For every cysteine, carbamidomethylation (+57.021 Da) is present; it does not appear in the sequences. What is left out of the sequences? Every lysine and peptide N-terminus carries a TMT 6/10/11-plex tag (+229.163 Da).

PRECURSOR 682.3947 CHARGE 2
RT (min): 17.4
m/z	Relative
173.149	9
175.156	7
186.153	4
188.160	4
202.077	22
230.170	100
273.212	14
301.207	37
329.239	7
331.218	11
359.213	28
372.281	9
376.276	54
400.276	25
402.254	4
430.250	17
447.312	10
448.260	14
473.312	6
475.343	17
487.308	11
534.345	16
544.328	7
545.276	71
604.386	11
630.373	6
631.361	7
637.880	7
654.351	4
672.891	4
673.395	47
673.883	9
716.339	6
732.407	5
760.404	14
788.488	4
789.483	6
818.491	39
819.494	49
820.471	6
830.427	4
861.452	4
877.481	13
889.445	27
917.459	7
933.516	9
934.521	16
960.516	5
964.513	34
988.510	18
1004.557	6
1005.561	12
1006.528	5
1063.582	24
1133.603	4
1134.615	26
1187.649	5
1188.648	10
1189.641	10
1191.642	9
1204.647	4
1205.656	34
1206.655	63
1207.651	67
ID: AVSGSEEVK, probability 99%
Modified residues: only the fixed ones
Molecular formula: C53[13C]8H104N12[15N]2O20
Mass error: -0.9 ppm
Explained intensity: 43%
Observed mass: 1362.775 Da
Peak annotations:
230.170 cleaved tag
273.212 a1
301.207 b1
372.281 a2
376.276 y1
400.276 b2
475.343 y2
487.308 b3
544.328 b4
604.386 y3
631.361 b5
673.395 prec-H2O++
673.883 prec-NH3++
732.407 a6
760.404 b6
861.452 a7
877.481 y6
889.445 b7
960.516 a8
964.513 y7
988.510 b8
1063.582 y8

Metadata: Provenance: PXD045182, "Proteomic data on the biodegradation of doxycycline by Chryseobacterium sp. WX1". The biological source of the sample is Chryseobacterium sp. P567. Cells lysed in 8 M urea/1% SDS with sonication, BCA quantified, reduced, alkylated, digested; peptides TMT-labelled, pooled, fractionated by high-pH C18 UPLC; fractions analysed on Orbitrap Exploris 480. Sample conditions: strain: WX1; material: cells; time: 24 h; medium: doxycycline degradation medium. The enzyme used for digestion was trypsin. How were the spectra acquired? On Orbitrap Exploris 480, using HCD.